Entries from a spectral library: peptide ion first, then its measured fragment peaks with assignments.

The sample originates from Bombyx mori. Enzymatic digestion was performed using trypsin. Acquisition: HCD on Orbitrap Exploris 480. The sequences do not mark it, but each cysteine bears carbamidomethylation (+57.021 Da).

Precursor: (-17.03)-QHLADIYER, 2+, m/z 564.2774
120.08	13	?
127.09	2	?
129.10	15	?
130.07	2	?
130.09	9	?
131.12	2	?
136.08	17	imm. Y
147.11	13	?
152.08	2	?
158.09	3	y(1)-NH3
159.09	4	?
166.06	3	?
169.10	2	?
171.11	2	?
173.13	3	?
175.09	2	?
175.12	23	y(1)
176.08	4	?
183.15	2	?
185.17	9	?
189.07	2	?
189.12	3	?
196.14	2	?
201.12	4	int DI-CO
204.08	3	?
213.16	3	?
221.10	42	a(2)
227.10	2	?
229.12	2	int DI
235.12	2	?
244.17	2	?
249.10	100	b(2)
279.15	2	?
287.14	2	y(2)-NH3
288.14	3	?
288.20	3	?
293.11	3	int YE
299.14	2	?
300.16	4	int LAD
304.16	3	y(2)
305.11	2	?
321.16	4	?
331.18	2	?
334.19	5	a(3)
362.18	21	b(3)
365.18	2	?
433.22	4	b(4)
450.20	4	y(3)-NH3
452.22	3	?
467.23	9	y(3)
536.28	2	?
543.77	2	?
546.31	2	?
548.25	11	b(5)
555.28	3	precursor-H2O²⁺
580.31	25	y(4)
630.30	3	?
695.34	23	y(5)
714.43	2	?
766.37	48	y(6)
825.40	2	?
879.46	31	y(7)
885.45	4	?
914.54	3	?
Confidence in the match: 0.99